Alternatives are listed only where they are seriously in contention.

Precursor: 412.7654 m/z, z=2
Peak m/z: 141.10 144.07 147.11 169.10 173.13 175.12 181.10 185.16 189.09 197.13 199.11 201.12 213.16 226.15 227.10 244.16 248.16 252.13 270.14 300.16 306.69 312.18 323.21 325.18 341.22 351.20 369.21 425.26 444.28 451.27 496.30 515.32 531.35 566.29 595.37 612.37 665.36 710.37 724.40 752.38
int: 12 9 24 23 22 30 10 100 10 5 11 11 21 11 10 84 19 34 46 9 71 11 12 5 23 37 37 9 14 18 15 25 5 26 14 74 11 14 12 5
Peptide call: VIPATVPK [near certain]
Elemental formula: C39H69N9O10
Precursor error: -0.6 ppm
Share of listed intensity explained: 65%
Cleavages seen: 5 of 7
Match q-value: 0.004
From protein: TPX2, microtubule-associated protein homolog (Xenopus laevis) (Predicted), isoform CRA_a (Tpx2, A6KHR8)
Location: 476-483
Precursor neutral mass: 823.516 Da
Matched peaks: 141.10 -> int PA-CO, 147.11 -> y1+, 169.10 -> int PA, 173.13 -> int TV-CO, 185.16 -> a2+, 197.13 -> int VP, 201.12 -> int TV, 213.16 -> b2+, 226.15 -> y2-H2O+, 244.16 -> y2+, 252.13 -> int PAT-H2O, 270.14 -> int PAT, 306.69 -> y6++, 369.21 -> int PATV, 444.28 -> y4+, 515.32 -> y5+, 612.37 -> y6+
Probable second peptide in the scan: DTGKTPVEPEVAIHR (4+), giving 175.12 -> y1+, 312.18 -> y2+, 425.26 -> y3+, 496.30 -> y4+, 595.37 -> y5+, 724.40 -> y6+

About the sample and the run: The sample was sourced from Rattus norvegicus. Sample details: material: beta cell line (insulinoma cells); extract: anti-FLAG co-immunoprecipitate, on-bead tryptic digest. Enzyme: trypsin. Data were collected with HCD fragmentation on Q Exactive.